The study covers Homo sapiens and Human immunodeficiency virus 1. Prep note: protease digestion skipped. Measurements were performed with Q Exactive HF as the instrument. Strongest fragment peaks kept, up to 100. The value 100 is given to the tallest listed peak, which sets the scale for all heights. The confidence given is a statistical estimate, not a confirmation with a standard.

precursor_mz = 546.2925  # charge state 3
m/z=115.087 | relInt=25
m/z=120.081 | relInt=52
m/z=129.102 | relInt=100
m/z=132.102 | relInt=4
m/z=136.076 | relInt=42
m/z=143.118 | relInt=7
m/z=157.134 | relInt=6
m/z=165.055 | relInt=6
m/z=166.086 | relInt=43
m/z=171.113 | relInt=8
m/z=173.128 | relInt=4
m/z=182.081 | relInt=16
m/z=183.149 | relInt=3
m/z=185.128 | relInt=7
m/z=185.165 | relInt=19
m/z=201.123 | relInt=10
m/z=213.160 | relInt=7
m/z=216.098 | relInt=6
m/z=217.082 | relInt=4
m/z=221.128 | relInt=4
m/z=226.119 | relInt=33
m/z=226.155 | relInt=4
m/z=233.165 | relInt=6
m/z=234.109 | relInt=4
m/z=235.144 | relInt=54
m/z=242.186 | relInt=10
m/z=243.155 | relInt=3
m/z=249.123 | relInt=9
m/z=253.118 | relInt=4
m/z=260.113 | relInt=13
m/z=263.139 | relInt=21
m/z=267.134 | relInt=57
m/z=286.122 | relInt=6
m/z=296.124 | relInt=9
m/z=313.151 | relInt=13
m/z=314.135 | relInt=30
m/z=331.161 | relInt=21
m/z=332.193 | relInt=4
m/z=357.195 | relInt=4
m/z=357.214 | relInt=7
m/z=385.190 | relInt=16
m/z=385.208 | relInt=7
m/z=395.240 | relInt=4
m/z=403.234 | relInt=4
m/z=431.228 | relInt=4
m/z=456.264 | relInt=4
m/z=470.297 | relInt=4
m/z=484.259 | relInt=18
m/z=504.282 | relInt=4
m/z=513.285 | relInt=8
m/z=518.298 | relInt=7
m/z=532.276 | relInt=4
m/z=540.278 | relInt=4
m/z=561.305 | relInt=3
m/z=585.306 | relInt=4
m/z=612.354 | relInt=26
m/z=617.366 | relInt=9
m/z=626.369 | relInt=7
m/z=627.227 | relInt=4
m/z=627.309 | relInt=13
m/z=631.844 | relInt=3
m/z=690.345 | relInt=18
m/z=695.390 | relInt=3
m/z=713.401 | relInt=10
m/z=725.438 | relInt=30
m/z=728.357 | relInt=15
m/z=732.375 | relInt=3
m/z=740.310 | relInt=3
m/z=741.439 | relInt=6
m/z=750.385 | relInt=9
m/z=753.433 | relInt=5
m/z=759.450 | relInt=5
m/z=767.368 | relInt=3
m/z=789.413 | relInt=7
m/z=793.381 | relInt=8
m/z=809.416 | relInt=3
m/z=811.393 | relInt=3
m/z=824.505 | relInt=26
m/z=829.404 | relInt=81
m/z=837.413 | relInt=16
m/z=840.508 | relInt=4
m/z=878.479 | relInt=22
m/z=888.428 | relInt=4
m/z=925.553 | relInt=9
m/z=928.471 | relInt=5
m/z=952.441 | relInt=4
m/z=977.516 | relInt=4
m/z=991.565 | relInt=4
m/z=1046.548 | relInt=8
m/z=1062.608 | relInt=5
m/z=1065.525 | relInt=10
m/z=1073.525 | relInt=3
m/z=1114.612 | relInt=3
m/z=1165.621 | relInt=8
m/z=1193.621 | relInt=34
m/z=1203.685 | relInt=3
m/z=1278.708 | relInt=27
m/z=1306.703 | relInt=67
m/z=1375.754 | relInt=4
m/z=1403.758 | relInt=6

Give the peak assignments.
| m/z | ion |
|---|---|
| 1306.703 | b11 |
| 120.081 | imm(F) |
| 1193.621 | b10 |
| 314.135 | y3-NH3 |
| 1278.708 | a11 |
| 331.161 | y3 |
| 313.151 | y3-H2O |
| 242.186 | b2 |
| 617.366 | b5 |
| 1165.621 | a10 |
| 1046.548 | b9 |
| 518.298 | KEFL internal |
| 357.214 | b3 |
| 789.413 | b7 |
| 1403.758 | b12 |
| 216.098 | y2-H2O |
| 1375.754 | a12 |
| 470.297 | b4 |
| 504.282 | KDLF internal |
| 217.082 | y2-NH3 |
| 234.109 | y2 |

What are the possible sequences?
IKDLFGDKEFLPQS
Posterior probability: 99%
Probably mixed in: VLKPGMVVTF, charge 2, m/z 545.82; its peaks: y1 166.086, b2 213.160, y2 267.134, b6 626.369, b7 725.438, y7 750.385, b8 824.505, y8 878.479, b9 925.553, y9 991.565